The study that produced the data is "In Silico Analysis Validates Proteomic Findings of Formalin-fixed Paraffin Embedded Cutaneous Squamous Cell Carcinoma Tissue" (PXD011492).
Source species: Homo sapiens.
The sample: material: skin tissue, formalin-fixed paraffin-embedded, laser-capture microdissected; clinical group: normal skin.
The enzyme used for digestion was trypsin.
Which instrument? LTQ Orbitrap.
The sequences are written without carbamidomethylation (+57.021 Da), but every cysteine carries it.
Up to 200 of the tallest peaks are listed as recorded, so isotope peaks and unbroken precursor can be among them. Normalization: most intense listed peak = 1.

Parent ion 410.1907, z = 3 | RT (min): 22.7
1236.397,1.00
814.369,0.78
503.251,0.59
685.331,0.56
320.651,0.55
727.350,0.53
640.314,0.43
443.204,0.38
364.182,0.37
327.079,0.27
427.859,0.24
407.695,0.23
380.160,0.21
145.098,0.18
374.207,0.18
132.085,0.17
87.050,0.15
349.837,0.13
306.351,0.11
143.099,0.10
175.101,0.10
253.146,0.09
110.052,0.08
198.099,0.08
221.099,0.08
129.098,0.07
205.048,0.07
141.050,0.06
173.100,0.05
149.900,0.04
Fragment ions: 814.369 [y7]; 503.251 [y4]; 320.651 [y5 2+]; 727.350 [y6]; 640.314 [y5]; 443.204 [y8 2+]; 364.182 [y6 2+]; 407.695 [y7 2+]; 374.207 [y3]
Assignment: SGQAASSHEQAR (confidence 0.99)
Mods: none
Formula: C47H77N19O20
Calculated monoisotopic mass: 1227.5592 Da
Mass error: -7.3 ppm
Organism: Homo sapiens
Specificity: one end was not made by the enzyme